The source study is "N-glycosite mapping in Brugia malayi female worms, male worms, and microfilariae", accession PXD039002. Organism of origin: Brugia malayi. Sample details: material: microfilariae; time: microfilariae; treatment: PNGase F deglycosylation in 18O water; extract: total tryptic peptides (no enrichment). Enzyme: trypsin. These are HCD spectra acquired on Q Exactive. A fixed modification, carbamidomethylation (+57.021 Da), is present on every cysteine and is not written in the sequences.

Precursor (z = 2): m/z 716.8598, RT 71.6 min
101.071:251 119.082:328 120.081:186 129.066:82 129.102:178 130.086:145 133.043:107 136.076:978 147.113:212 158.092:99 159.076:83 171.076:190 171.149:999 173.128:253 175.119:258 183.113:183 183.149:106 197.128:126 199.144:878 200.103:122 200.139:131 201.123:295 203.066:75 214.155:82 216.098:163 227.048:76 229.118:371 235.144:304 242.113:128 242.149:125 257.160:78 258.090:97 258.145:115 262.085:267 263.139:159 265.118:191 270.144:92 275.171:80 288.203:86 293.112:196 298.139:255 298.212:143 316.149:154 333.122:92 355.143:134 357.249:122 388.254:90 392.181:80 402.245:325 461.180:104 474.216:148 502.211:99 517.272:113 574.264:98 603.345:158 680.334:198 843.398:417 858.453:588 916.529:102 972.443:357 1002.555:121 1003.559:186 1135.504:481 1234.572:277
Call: VVVYEYYDNLR
Assignment confidence: confident
Modified residues: none
Calculated monoisotopic mass: 1431.7034 Da
Precursor error: +1.1 ppm
Explained intensity: 48%
Bonds covered: 9 of 10
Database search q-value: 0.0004
Source protein: BMA-NPP-18 (bma-npp-18, A0A0J9YB15)
Measured neutral mass: 1431.705 Da
Explained peaks: {"136.076": "immonium Y", "158.092": "y1-NH3", "171.149": "a2", "175.119": "y1", "199.144": "b2", "235.144": "int. VY-CO", "263.139": "int. VY", "265.118": "int. YE-CO", "288.203": "y2", "293.112": "int. YE", "298.212": "b3", "392.181": "int. VYE", "402.245": "y3", "517.272": "y4", "680.334": "y5", "843.398": "y6", "972.443": "y7", "1135.504": "y8", "1234.572": "y9"}